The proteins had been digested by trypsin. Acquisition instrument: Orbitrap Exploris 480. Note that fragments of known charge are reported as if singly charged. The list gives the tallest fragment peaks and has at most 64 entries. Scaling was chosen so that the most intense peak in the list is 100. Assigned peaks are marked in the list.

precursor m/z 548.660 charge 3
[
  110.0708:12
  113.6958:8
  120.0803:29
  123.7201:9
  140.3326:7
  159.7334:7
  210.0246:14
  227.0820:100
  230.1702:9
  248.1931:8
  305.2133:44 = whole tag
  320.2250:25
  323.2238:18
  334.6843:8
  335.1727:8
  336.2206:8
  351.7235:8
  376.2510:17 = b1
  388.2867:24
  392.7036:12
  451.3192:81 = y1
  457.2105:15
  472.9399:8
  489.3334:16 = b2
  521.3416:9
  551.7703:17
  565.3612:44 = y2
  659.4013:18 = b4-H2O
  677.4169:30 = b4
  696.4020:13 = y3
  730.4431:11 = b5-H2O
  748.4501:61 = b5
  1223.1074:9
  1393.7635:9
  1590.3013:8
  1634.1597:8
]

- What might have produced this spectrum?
  #1 [TMTpro]-AISTALSMNK[TMTpro] - near certain, 99%

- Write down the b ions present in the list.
  b1, b2, b4 and b5.